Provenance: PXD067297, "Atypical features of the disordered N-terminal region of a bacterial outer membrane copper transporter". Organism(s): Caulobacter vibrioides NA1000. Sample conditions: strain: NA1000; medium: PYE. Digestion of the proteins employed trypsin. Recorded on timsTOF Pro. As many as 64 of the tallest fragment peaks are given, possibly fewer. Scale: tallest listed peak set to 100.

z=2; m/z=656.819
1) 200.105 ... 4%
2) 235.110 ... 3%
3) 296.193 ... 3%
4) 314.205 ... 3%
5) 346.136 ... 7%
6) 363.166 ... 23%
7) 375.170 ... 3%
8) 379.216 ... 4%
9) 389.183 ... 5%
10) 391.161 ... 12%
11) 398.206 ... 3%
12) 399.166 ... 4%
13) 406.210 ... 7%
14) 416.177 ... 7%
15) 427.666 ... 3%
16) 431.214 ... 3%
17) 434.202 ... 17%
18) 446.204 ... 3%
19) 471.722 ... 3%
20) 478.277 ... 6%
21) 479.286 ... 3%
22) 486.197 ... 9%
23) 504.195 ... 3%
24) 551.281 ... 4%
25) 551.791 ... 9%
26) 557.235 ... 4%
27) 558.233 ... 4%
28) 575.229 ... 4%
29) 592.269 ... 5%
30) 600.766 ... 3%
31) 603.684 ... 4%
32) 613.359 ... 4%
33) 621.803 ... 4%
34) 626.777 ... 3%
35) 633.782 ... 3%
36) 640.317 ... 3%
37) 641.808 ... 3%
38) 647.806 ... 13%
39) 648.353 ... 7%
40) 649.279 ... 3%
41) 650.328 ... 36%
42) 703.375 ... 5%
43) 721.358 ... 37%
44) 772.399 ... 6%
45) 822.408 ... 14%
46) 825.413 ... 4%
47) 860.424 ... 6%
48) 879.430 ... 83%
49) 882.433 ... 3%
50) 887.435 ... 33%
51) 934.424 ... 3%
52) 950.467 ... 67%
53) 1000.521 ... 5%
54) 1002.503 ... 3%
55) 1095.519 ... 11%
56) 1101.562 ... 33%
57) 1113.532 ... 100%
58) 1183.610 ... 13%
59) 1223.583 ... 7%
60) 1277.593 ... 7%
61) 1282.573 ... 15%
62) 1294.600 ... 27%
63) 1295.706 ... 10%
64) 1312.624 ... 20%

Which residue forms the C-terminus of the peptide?
Arginine, written R.

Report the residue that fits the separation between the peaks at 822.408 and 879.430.
A residue mass of 57.021, that of glycine (G), matches the observed gap of 57.022.

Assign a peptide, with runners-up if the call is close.
AQYAGTAGDVFGR
Reliability: high

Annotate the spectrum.
- b(2), 200.105
- b(3)-NH3, 346.136
- b(3), 363.166
- a(4), 406.210
- y(9)-H2O 2+, 431.214
- b(4), 434.202
- y(4), 478.277
- b(6), 592.269
- parent-H2O 2+, 647.806
- y(6), 650.328
- y(7), 721.358
- y(8), 822.408
- y(9), 879.430
- b(10), 934.424
- y(10), 950.467
- y(11)-H2O, 1095.519
- y(11), 1113.532
- y(12)-H2O, 1223.583
- parent, 1312.624

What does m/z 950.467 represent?
Peak m/z 950.467 -> y(10): the last 10 residues (AGTAGDVFGR), charge 1+.